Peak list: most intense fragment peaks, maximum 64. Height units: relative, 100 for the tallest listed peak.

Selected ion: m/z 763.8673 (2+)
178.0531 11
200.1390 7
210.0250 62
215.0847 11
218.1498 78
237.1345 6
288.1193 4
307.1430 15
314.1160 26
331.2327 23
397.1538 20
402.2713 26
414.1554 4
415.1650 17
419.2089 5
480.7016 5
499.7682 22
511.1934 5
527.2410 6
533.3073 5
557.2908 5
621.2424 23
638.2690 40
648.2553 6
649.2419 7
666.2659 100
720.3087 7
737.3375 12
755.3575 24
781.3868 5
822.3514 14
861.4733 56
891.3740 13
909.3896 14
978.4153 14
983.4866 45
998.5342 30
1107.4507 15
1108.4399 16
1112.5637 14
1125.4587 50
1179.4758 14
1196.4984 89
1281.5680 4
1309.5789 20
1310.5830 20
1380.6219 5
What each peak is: [(218.1498, "y2"), (331.2327, "y3"), (402.2713, "y4"), (861.4733, "y9"), (998.5342, "y10"), (499.7682, "y10^2"), (1112.5637, "y11"), (314.1160, "b3"), (415.1650, "b4"), (666.2659, "b6"), (822.3514, "b8"), (909.3896, "b9"), (1125.4587, "b11"), (1196.4984, "b12"), (1309.5789, "b13"), (1380.6219, "b14"), (200.1390, "y2-H2O"), (397.1538, "b4-H2O"), (511.1934, "b5-H2O"), (648.2553, "b6-H2O"), (649.2419, "b6-NH3"), (891.3740, "b9-H2O"), (978.4153, "b10-H2O"), (1107.4507, "b11-H2O"), (1108.4399, "b11-NH3"), (1179.4758, "b12-NH3"), (215.0847, "a2"), (638.2690, "a6"), (755.3575, "precursor-NH3^2"), (237.1345, "int HV"), (288.1193, "int SEA"), (1310.5830, "b13+i")]
Top candidate: C(pyrocam)VATNHVGSSEALAK
Match probability: 0.70
Alternative assignments: n/a

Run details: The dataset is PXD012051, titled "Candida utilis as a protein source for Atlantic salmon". Species: Salmo salar. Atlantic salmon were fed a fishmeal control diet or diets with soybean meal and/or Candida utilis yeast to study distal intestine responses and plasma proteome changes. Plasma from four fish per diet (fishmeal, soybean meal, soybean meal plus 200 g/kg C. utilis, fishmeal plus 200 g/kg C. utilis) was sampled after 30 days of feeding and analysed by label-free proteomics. The sample: material: blood plasma. The peptides come from proteins digested with trypsin. Spectrometer: Q Exactive.